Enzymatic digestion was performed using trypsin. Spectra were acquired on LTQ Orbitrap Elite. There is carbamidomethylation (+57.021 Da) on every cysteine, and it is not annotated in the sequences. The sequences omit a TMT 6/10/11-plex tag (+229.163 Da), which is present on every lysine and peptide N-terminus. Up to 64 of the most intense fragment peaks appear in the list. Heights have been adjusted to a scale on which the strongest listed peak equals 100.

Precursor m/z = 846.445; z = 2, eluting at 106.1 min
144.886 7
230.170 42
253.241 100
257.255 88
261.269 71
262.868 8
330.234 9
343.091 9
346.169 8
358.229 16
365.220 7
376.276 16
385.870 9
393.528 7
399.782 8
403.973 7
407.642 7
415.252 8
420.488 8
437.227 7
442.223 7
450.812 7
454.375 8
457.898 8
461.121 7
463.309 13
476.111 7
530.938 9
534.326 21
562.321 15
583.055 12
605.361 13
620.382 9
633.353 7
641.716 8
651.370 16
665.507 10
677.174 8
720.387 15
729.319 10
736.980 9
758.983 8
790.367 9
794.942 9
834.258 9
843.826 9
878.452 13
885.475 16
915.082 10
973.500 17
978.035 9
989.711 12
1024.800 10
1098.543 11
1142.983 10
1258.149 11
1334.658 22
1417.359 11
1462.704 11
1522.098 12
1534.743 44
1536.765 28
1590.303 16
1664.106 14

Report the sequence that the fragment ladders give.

Precursor m/z = 846.445, charge = 2+, neutral mass = 1690.875 Da.

Start at 19.018 (water plus a proton) and follow the y series from the C-terminus:
y1 376.276: +357.258 = K(+229.16)
y2 463.309: +87.033 = S
y4 651.370: +188.061 = a gap, perhaps G + M, or S + T
y6 885.475: +234.105 = a gap, perhaps A + Y, or F + S, or H + P
y? 1334.658: +449.183 = a gap that this step does not resolve
Going from the last y ion to the whole peptide (MH+): 357.22 = Q with the terminal +229.16

b ladder, starting at 1.007 for a proton, read from the N-terminus:
b1 358.229: +357.222 = Q with the terminal +229.16
b2 415.252: +57.023 = G
b3 562.321: +147.069 = F
b4 633.353: +71.032 = A
b5 720.387: +87.034 = S
b7 878.452: +158.065 = a gap, perhaps A + S, or G + T
b9 1098.543: +220.091 = a gap, perhaps G + Y
Gap from the last b ion to MH+ - H2O: 575.33 = a gap that this step does not resolve

Across the two ladders, b 720.387 to the complement of y 885.475: 87.03 = S
Across the two ladders, b 878.452 to the complement of y 885.475: 71.04 = A
Across the two ladders, b 878.452 to the complement of y 651.370: 163.07 = Y
Across the two ladders, b 1098.543 to the complement of y 651.370: 57.02 = G
Across the two ladders, b 1098.543 to the complement of y 463.309: 131.04 = M

The peptide matched here is QGFASSAYGMSK; its mass is calculated as 1690.875 Da.

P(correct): 0.99
Fragment assignments: cleaved tag (230.170); a1 (330.234); b1 (358.229); y1 (376.276); b2 (415.252); y2 (463.309); a3 (534.326); b3 (562.321); a4 (605.361); b4 (633.353); y4 (651.370); b5 (720.387); b7 (878.452); y6 (885.475); b9 (1098.543); y11 (1334.658)